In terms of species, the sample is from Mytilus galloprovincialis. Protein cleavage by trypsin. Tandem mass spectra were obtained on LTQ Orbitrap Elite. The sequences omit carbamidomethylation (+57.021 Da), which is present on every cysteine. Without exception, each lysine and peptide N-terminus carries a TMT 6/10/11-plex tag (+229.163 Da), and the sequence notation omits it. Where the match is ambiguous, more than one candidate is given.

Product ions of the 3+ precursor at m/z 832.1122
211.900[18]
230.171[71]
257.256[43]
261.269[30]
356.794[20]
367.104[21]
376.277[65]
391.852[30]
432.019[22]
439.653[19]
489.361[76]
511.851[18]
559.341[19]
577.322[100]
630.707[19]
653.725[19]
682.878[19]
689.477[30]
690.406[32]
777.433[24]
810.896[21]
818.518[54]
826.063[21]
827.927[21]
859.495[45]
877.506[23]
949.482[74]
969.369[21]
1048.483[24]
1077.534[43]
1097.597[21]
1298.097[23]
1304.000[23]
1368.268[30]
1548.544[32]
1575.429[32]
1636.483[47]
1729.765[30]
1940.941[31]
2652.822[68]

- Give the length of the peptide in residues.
  19 amino acid residues.

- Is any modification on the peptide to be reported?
  Nope.

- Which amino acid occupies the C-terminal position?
  K (lysine).

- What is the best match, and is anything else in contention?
  #1 EAFLSGDQVDGDNVESLIK (prob. 90%)

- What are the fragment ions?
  {"376.277": "y1", "489.361": "y2", "689.477": "y4", "818.518": "y5", "577.322": "b3", "690.406": "b4", "777.433": "b5", "949.482": "b7", "1077.534": "b8", "230.171": "tag ion"}

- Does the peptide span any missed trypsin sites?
  None were missed.

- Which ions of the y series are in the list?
  y1, y2, y4 and y5.

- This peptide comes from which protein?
  Spectrin alpha (MGAL_10B045158, A0A8B6D810), residues 1424 to 1442.